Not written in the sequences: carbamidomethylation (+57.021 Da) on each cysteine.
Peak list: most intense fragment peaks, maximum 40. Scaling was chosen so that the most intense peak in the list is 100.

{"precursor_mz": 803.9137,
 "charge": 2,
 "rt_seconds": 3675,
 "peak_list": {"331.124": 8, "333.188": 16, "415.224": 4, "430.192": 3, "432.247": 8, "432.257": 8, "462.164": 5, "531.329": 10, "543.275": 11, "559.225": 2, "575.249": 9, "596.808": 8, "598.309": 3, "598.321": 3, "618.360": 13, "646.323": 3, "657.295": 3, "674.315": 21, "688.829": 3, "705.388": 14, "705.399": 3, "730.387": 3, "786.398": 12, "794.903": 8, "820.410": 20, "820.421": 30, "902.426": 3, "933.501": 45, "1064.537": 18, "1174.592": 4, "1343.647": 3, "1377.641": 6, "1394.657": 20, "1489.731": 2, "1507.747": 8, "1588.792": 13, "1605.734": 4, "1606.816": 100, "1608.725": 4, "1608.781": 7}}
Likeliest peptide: VISDQMLDSSVVSAR (0.99)
Monoisotopic mass: 1605.8032 Da
Mass error: +6.0 ppm
Cleavages seen: 11 of 14
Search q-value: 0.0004
Protein match: Uncharacterized protein (A0A6M4B741)
Precursor neutral mass: 1605.813 Da
Cleavage: one end was not made by the enzyme
Assigned peaks:
internal-SDQ	331.124
y(3)	333.188
b(4)	415.224
y(4)	432.257
internal-SDQM	462.164
y(5)	531.329
b(5)	543.275
y(11) 2+	596.808
y(6)	618.360
a(6)	646.323
b(6)-NH3	657.295
b(6)	674.315
y(13)-H2O 2+	688.829
y(7)	705.388
p-H2O 2+	794.903
y(8)	820.421
b(8)	902.426
y(9)	933.501
y(10)	1064.537
y(11)-H2O	1174.592
b(13)-H2O	1343.647
y(13)-NH3	1377.641
y(13)	1394.657
y(14)-H2O	1489.731
y(14)	1507.747
p	1606.816

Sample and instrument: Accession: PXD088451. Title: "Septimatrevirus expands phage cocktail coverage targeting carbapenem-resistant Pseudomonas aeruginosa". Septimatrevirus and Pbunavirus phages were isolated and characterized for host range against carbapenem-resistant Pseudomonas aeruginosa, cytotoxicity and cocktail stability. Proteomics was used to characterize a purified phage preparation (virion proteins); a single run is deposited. For digestion, trypsin was used. Instrument: timsTOF HT.